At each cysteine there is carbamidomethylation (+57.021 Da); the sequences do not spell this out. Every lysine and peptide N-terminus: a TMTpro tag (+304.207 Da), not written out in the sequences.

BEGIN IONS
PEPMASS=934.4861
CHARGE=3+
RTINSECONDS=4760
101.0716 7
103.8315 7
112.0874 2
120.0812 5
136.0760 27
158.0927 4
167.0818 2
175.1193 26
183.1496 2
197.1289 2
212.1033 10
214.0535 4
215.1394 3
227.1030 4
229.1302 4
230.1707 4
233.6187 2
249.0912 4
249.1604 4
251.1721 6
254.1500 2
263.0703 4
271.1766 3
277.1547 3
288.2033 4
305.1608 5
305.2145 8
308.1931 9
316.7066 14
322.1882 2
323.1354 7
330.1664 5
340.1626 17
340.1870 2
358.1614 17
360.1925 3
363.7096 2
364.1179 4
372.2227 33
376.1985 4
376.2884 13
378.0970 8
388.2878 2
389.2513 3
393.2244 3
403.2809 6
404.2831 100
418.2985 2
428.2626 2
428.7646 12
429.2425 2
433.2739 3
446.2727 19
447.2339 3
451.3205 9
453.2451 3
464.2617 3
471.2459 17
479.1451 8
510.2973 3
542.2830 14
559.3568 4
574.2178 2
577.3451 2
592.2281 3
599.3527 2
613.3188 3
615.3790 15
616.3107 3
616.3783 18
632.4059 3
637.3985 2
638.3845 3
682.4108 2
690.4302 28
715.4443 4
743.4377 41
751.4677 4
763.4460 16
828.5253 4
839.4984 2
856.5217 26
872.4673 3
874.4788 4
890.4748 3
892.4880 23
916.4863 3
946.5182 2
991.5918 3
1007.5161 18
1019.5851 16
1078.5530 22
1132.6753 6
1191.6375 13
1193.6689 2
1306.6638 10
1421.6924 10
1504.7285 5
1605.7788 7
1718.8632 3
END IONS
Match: VPNQLYLTM[Oxidation]DDLADEFGIGTLR
Assignment confidence: very high
Other possibilities: -
Modifications: oxidation on M9
Elemental formula: C118[13C]7H198N28[15N]2O40S
Precursor mass error: +3.1 ppm
Share of listed intensity explained: 71%
Bond coverage: 19 of 21
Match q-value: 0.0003
Stretches of unproven order: P2-N3, T8-M9
Peak annotations:
- b1, 404.2831
- b4, 743.4377
- y3-17, 372.2227
- immonium Y, 136.0760
- b5, 856.5217
- y1, 175.1193
- y8, 892.4880
- y10, 1078.5530
- y4, 446.2727
- y6, 616.3783
- y9, 1007.5161
- PNQ internal, 340.1626
- y7, 763.4460
- b6, 1019.5851
- b3, 615.3790
- y11, 1191.6375
- a1, 376.2884
- y13, 1421.6924
- y12, 1306.6638
- PN internal, 212.1033
- TM[Oxidation]DD internal, 479.1451
- M[Oxidation]DD internal, 378.0970
- whole tag, 305.2145
- immonium Q, 101.0716
- y15-64, 1605.7788
- b7, 1132.6753
- y14-64, 1504.7285
- immonium F, 120.0812
- M[Oxidation]D internal, 263.0703
- a5, 828.5253
- LY-28 internal, 249.1604
- y5, 559.3568
- y2, 288.2033
- y1-17, 158.0927
- a4, 715.4443
- y8-18, 874.4788
- TM[Oxidation]D internal, 364.1179
- TM[Oxidation] internal, 249.0912
- y3, 389.2513
- PNQL internal, 453.2451
- LY internal, 277.1547
- y16-64, 1718.8632
- y2-17, 271.1766
- LT internal, 215.1394
- PNQLY internal, 616.3107
- a6, 991.5918
- b5-17, 839.4984
- LT-18 internal, 197.1289
- immonium R-17, 112.0874
- y6-17, 599.3527
- y4-17, 429.2425
- y4-18, 428.2626

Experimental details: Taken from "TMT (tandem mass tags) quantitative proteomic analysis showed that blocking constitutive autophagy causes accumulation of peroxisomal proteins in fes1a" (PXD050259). The sample was taken from Arabidopsis thaliana. The study asks how autophagy contributes to acquired thermotolerance in Arabidopsis lacking the HSP70 co-chaperone FES1a. atg7 and atg7 fes1a seedlings were heat-acclimated, exposed to lethal heat stress and allowed to recover for 24 h, with unstressed seedlings as controls, in three biological replicates. Proteomes were compared by TMT quantitative proteomics. Digestion protease: trypsin. Which instrument and fragmentation? Q Exactive HF and HCD.